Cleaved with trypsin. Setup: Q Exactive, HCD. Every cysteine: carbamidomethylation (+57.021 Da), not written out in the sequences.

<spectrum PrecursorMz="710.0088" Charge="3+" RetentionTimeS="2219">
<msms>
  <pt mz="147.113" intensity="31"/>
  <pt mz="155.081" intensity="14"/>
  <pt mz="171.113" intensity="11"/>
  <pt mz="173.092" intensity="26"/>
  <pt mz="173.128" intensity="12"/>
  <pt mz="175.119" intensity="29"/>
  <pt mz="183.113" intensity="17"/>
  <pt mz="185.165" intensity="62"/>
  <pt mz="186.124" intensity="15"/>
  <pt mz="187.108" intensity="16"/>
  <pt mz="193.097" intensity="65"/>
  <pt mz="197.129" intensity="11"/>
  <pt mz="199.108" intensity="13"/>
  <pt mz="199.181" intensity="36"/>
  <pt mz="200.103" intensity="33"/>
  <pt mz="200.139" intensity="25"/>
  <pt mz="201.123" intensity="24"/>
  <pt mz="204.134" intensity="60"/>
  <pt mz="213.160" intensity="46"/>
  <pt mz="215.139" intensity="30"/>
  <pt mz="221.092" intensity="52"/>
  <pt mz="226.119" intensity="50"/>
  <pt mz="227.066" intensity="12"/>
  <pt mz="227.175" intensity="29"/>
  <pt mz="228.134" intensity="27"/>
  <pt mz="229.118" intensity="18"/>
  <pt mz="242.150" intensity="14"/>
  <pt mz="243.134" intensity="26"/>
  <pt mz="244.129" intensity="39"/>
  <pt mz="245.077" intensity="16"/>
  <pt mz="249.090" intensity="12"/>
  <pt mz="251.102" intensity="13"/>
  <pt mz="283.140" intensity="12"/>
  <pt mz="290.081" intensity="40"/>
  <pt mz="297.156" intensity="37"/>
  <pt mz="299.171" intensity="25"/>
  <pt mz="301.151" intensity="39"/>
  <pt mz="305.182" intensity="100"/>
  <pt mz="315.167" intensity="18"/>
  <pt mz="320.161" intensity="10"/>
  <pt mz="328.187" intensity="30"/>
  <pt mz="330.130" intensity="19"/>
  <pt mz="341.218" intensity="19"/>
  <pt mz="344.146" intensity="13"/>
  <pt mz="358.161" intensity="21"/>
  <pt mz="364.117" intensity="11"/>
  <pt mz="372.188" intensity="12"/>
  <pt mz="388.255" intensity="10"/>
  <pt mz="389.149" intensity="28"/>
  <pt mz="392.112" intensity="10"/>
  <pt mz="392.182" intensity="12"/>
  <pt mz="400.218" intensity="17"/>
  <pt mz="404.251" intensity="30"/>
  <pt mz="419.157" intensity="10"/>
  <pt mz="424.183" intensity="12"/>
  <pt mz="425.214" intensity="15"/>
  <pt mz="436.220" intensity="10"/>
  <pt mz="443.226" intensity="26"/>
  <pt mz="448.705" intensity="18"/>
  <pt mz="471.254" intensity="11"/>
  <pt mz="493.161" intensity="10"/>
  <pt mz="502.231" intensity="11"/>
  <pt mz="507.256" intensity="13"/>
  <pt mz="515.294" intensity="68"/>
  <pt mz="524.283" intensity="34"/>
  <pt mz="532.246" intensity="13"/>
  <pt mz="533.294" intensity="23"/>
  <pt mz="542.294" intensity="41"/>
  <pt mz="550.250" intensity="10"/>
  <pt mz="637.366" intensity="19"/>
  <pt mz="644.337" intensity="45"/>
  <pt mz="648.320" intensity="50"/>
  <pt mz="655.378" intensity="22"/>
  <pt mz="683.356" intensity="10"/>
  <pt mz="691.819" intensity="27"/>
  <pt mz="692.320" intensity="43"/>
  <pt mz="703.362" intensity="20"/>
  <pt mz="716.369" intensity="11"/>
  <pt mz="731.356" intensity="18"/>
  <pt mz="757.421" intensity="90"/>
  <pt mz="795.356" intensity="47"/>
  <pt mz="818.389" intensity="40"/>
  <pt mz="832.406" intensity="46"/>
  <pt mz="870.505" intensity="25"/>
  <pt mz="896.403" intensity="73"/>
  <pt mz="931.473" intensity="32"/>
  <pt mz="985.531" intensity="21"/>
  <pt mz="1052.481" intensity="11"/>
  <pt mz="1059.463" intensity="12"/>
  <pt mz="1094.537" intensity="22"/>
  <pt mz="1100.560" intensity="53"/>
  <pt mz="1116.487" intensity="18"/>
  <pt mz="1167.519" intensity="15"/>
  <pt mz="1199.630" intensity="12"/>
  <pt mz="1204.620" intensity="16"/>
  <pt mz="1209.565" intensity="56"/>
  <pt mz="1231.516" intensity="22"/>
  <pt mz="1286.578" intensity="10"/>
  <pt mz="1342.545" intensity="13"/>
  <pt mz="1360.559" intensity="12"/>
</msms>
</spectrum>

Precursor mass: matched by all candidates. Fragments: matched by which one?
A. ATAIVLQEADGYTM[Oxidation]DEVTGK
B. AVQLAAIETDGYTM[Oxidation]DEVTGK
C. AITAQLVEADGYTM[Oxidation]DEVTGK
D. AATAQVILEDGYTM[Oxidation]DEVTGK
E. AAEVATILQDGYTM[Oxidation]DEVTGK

Answer: D
Matched b and y ions: 14 for A, 14 for B, 12 for C, 18 for D and 12 for E.

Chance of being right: 0.99
Fragment matches: [(147.113, "y1"), (186.124, "y2-H2O"), (187.108, "y2-NH3"), (204.134, "y2"), (226.119, "b3-H2O"), (244.129, "b3"), (283.140, "int. TAQ-H2O"), (297.156, "b4-H2O"), (299.171, "int. AQV"), (301.151, "int. TAQ"), (305.182, "y3"), (315.167, "b4"), (341.218, "int. QVI"), (344.146, "int. DEV"), (358.161, "int. LED"), (364.117, "int. TM[Oxidation]D"), (372.188, "int. ATAQ"), (392.112, "int. M[Oxidation]DE"), (400.218, "int. TAQV"), (404.251, "y4"), (425.214, "b5-H2O"), (443.226, "b5"), (448.705, "y8^2+"), (493.161, "int. TM[Oxidation]DE"), (524.283, "b6-H2O"), (533.294, "y5"), (542.294, "b6"), (637.366, "b7-H2O"), (648.320, "y6"), (655.378, "b7"), (731.356, "y7-CH4SO"), (795.356, "y7"), (832.406, "y8-CH4SO"), (896.403, "y8"), (1059.463, "y9"), (1116.487, "y10"), (1167.519, "y11-CH4SO"), (1231.516, "y11"), (1342.545, "y12-H2O"), (1360.559, "y12")]